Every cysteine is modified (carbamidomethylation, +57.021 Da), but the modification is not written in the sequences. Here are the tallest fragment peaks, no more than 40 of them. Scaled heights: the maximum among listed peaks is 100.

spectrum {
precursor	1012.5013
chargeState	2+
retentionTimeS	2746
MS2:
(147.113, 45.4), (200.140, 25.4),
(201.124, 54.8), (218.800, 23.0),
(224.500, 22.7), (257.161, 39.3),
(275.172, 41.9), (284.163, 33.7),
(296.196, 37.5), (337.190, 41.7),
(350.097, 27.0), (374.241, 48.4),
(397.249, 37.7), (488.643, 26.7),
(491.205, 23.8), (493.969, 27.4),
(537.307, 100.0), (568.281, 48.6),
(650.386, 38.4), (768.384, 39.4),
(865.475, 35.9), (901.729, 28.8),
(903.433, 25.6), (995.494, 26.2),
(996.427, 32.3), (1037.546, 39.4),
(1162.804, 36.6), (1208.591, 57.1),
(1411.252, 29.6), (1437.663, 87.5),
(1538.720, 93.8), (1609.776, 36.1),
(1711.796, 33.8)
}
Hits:
* LSITATGGDGNGDSQIYVQK | 0.99
Modified residues: none; Elemental formula: C85H138N24O33; Calculated mass: 2022.9858 Da; Error: +1.1 ppm; Intensity explained: 61%; Cleavages seen: 12 of 19; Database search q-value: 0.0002; Organism: Aspergillus oryzae; Precursor neutral mass: 2022.988 Da
Ions assigned:
147.11  y1+
201.12  b2+
257.16  y2-H2O+
275.17  y2+
296.20  b3-H2O+
374.24  y3+
397.25  b4-H2O+
537.31  y4+
650.39  y5+
865.48  y7+
903.43  y18-H2O++
1037.55  y9+
1208.59  y11+
1437.66  y14+
1538.72  y15+
1609.78  y16+

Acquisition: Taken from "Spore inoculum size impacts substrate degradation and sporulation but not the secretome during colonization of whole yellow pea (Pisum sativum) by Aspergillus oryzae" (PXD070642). Species in the dataset: Lathyrus oleraceus and Aspergillus oryzae RIB40. Recorded for this sample: material: aqueous extract of colonized pea; time: 7 days; medium: whole yellow pea (solid-state fermentation). Cleaved with trypsin. Instrument for these spectra: Orbitrap Exploris 480.